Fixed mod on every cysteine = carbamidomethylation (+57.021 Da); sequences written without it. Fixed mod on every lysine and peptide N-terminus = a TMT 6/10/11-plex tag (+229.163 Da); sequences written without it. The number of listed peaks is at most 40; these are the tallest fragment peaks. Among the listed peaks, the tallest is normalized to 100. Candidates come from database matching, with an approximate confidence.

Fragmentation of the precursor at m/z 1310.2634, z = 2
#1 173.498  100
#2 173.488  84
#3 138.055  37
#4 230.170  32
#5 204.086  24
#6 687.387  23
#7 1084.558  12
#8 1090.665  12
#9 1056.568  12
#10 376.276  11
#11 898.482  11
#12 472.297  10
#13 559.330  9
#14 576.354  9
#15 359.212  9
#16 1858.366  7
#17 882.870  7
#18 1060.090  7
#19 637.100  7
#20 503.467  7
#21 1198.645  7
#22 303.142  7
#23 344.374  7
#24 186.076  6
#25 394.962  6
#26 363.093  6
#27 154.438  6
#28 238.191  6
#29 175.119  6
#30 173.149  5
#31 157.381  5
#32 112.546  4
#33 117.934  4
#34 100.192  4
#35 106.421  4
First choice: EISQPNWIPPPEVTLVLTK (prob. 90%)
Elemental formula: C117[13C]8H201N25[15N]2O33
Calculated monoisotopic mass: 2618.5089 Da
Error: +1.3 ppm
Explained intensity: 25%
Bond coverage: 7 of 18
Order not fixed by the main ion series: P5-N6, I8-T18
Annotated peaks: 230.170 whole tag | 359.212 b1 | 376.276 y1 | 472.297 b2 | 559.330 b3 | 687.387 b4 | 898.482 b6 | 1056.568 a7 | 1084.558 b7

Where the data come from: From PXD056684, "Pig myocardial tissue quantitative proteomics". Sample: Sus scrofa domesticus. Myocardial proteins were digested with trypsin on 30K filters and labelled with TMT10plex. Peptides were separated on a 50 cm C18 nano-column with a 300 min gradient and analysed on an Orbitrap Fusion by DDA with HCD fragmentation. Proteolysis was carried out with trypsin. Mass spectrometer: Orbitrap Fusion. Fragmentation method: HCD.